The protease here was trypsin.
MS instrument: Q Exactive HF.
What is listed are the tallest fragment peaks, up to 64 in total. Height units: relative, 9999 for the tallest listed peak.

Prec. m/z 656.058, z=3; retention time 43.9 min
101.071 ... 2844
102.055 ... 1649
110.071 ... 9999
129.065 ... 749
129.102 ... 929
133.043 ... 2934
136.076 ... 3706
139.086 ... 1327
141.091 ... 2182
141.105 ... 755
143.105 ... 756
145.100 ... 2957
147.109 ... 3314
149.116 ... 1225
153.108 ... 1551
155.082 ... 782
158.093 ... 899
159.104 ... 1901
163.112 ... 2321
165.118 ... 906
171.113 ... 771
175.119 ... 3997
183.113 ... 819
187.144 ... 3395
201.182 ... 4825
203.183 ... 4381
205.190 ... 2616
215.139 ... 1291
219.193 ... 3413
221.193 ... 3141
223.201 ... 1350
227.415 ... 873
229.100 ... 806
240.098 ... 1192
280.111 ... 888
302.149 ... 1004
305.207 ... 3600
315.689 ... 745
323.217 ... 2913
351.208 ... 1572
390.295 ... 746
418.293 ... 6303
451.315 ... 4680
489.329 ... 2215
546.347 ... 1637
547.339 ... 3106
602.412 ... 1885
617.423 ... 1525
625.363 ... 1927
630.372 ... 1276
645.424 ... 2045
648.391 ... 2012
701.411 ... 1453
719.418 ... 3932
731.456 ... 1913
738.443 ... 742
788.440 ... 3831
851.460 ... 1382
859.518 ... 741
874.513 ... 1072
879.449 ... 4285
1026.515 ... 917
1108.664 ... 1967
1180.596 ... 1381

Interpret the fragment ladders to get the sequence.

Precursor: m/z 656.058; charge: 3+; neutral mass: 1965.152 Da.

y series from the C-terminal end, starting value H2O + H+ (19.018):
y1 451.315: +432.297 = K(+304.21)
y ion 625.363: +174.048 = possibly S + S
y ion 738.443: +113.080 = L/I
Between the last y ion and the whole peptide (MH+): 1227.72 = residues not identified by this step

b ladder, read from the N-terminal end, beginning with a proton (1.007):
b1 418.293: +417.286 = L/I with the terminal +304.21
b2 489.329: +71.036 = A
b3 602.412: +113.083 = L/I
b4 731.456: +129.044 = E
b5 859.518: +128.062 = Q

Joining the ladders at b 859.518 and y 738.443: 369.21 = residues not identified by this step

These steps get as far as [iTRAQ8plex]-LALEQ{369.21}L{174.048}K[iTRAQ8plex], leaving the gaps open. Any L could be I.

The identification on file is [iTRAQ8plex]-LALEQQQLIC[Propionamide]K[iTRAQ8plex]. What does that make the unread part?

369.21 = QQL (calculated 369.201)
174.048 = C[Propionamide] (calculated 174.046)
Total: 1965.154 Da calculated, 1965.152 Da from the precursor.

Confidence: probable, 90%
Identified fragments: 101.071 imm(Q); 102.055 imm(E); 390.295 a1; 418.293 b1; 451.315 y1; 489.329 b2; 602.412 b3; 625.363 y2; 731.456 b4; 738.443 y3; 859.518 b5